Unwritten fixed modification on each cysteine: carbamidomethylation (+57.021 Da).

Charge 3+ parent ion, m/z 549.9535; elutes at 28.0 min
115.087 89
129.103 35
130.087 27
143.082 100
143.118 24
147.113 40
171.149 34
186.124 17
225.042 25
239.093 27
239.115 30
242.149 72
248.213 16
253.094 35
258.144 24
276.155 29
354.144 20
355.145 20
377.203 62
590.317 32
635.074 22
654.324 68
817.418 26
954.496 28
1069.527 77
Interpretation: AAVVTHDHQVNVTEK
Est. probability: 0.99
Modifications: none | Precursor error: +0.6 ppm | Matched intensity: 76% | Cleavages seen: 9 of 14 | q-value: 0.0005
Assigned peaks: 115.087 -> a2, 129.103 -> y1-H2O, 130.087 -> y1-NH3, 143.082 -> b2, 147.113 -> y1, 239.115 -> int TH, 242.149 -> b3, 253.094 -> int HD, 258.144 -> y2-H2O, 276.155 -> y2, 377.203 -> y3, 590.317 -> y5, 654.324 -> y11++, 954.496 -> y8, 1069.527 -> y9

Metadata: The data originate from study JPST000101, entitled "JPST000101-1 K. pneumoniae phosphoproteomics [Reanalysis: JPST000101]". The sample was prepared from Klebsiella pneumoniae. Recorded for this sample: extract: phosphopeptide enrichment. Enzyme: trypsin. Instrument = TripleTOF 5600.